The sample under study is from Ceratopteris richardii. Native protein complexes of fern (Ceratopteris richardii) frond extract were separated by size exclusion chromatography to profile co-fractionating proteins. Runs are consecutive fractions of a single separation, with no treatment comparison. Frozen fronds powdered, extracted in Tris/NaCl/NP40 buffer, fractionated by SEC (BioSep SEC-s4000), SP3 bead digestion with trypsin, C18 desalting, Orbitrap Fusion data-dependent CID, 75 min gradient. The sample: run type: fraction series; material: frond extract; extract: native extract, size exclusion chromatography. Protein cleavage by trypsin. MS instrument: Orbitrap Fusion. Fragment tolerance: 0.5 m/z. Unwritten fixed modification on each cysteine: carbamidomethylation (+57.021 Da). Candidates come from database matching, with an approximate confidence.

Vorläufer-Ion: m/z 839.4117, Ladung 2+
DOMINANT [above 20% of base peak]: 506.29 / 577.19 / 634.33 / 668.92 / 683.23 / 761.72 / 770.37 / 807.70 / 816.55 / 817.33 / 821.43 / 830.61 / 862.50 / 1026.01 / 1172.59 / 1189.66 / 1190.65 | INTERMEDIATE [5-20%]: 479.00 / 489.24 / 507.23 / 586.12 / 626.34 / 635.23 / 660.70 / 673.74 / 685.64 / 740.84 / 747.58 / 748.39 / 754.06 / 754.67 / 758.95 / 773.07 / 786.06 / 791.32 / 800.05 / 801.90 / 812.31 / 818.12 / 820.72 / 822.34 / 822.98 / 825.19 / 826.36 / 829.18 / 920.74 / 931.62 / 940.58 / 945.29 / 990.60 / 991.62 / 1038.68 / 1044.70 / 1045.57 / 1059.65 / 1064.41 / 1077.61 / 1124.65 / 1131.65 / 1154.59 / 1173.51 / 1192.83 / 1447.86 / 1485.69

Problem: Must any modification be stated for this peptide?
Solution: Yes, modified as follows: oxidation on M4.

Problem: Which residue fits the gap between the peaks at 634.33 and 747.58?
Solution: The gap equals 113.25 and corresponds to leucine or isoleucine (L/I), which has a residue mass of 113.08.

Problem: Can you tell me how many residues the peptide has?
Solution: Number of residues: 15.

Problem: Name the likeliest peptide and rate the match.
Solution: ILDM(+15.99)PTEDLGAPAYR
Conf.: 0.99

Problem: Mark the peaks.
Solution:
489.24  b4
506.29  y4
507.23  y4 M+1
634.33  y6
635.23  y6 M+1
668.92  y12++
747.58  y7
816.55  b7
830.61  precursor-H2O++
862.50  y8
1154.59  b11-H2O
1172.59  b11
1173.51  b11 M+1
1189.66  y11
1190.65  y11 M+1
1485.69  b14-H2O

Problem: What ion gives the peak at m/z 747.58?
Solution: The peak at m/z 747.58 comes from y7, that is, the last 7 residues (LGAPAYR), charge 1+.

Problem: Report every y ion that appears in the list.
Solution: y4, y6, y7, y8, y11 and y12.

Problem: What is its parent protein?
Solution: serine--tRNA ligase (KP509_30G073100, A0A8T2R3W0), residues 414 to 428.

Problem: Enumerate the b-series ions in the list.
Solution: b4, b7 and b11.